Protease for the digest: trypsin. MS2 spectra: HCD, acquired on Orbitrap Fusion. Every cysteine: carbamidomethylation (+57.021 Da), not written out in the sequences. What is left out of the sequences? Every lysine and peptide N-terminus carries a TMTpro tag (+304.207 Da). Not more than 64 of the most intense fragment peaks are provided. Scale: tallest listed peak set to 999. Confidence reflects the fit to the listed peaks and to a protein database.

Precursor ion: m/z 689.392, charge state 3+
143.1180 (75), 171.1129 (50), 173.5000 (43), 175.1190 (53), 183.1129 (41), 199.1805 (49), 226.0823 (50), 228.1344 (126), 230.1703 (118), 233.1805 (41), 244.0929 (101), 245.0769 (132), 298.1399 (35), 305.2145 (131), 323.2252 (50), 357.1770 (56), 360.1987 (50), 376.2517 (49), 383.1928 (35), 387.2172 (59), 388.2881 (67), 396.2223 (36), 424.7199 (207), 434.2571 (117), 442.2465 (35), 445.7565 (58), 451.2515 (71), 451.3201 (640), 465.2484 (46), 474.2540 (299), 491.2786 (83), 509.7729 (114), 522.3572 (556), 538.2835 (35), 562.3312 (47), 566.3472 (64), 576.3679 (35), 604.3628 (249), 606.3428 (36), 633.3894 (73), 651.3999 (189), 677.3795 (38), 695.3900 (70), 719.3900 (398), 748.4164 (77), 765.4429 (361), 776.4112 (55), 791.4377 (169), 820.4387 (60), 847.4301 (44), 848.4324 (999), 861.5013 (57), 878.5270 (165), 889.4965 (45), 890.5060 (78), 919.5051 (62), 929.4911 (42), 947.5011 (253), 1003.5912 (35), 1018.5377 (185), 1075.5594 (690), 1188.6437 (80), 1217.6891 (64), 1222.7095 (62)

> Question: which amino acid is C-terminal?
K, that is, lysine.

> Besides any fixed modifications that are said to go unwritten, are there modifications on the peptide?
No.

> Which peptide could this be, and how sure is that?
EGLDEVAGIINEAK (0.99)

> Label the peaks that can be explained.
{"451.3201": "y1", "522.3572": "y2", "651.3999": "y3", "765.4429": "y4", "878.5270": "y5", "434.2571": "b1", "491.2786": "b2", "604.3628": "b3", "719.3900": "b4", "848.4324": "b5", "947.5011": "b6", "1018.5377": "b7", "1075.5594": "b8", "1188.6437": "b9", "633.3894": "y3-18", "748.4164": "y4-17", "861.5013": "y5-17", "929.4911": "b6-18", "576.3679": "a3", "820.4387": "a5", "919.5051": "a6", "143.1180": "int GL-28", "171.1129": "int GL", "226.0823": "int NE-18", "228.1344": "int IN", "244.0929": "int NE", "245.0769": "int DE", "357.1770": "int INE", "305.2145": "cleaved tag"}
Another precursor seems to contribute: AWTQVLLGQAEDK/3 at m/z 689.73, with b2 562.3312, y2 566.3472, y3 695.3900, b4 791.4377, b5 890.5060, b6 1003.5912